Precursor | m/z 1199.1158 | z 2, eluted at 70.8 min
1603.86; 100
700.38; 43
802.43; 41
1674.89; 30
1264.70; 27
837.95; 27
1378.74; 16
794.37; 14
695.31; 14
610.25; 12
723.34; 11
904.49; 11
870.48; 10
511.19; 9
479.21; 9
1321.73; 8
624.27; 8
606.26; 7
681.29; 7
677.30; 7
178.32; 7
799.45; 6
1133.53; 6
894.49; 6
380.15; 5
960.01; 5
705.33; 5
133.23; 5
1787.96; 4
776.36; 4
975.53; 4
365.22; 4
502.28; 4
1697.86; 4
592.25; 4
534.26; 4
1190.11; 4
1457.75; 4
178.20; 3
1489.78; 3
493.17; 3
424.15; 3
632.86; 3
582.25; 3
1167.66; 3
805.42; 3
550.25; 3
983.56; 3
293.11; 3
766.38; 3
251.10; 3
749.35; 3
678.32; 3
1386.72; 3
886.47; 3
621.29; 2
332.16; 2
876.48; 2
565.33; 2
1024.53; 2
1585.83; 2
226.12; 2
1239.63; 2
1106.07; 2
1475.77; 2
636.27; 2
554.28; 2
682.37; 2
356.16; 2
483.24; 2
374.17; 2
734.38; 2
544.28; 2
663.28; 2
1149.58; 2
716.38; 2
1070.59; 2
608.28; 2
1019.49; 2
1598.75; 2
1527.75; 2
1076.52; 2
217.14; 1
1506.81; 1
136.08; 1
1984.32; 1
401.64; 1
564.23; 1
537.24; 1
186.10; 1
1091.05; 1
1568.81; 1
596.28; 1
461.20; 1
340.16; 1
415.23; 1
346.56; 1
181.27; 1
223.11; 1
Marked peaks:
y16+ 1603.86
y6+ 700.38
y16++ 802.43
y17+ 1674.89
y12+ 1264.70
y17++ 837.95
y14+ 1378.74
b7+ 794.37
b5+ 610.25
b6+ 723.34
y8+ 870.48
internal SYEM 511.19
b4+ 479.21
y13+ 1321.73
y7+ 799.45
b11+ 1133.53
y18++ 894.49
internal SYE 380.15
y19++ 960.01
b6-H2O+ 705.33
y18+ 1787.96
b7-H2O+ 776.36
y3+ 365.22
y4+ 502.28
b17+ 1697.86
b5-H2O+ 592.25
parent-H2O++ 1190.11
y15-NH3+ 1489.78
internal YEM 424.15
y12++ 632.86
y11+ 1167.66
y9+ 983.56
internal YE 293.11
a7+ 766.38
internal SY 251.10
b3-H2O+ 332.16
internal PPSIAV 565.33
y20++ 1024.53
internal PQ 226.12
y21++ 1106.07
y6-H2O+ 682.37
internal EMI-H2O 356.16
internal EMI 374.17
y22++ 1149.58
y10+ 1070.59
b9+ 1019.49
b15+ 1527.75
y15+ 1506.81
Y immonium 136.08
internal YEMI 537.24
b4-H2O+ 461.20
internal PQGG 340.16
internal SY-CO 223.11
Match: VSYEMIAPQGGPPSIAVPTHFAK, 0.99
Modified residues: none | Theoretical neutral mass: 2396.2199 Da | Error: -1.2 ppm | Backbone bonds with an ion: 19 of 22 | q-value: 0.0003

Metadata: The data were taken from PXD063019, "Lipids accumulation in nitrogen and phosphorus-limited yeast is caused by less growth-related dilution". Species in the dataset: Yarrowia lipolytica and Rhodotorula toruloides. Sample details: strain: IFO0880; material: cells; method: label-free data-dependent acquisition, Orbitrap Fusion Lumos. Protein digestion was performed with trypsin. Fragmentation technique: HCD.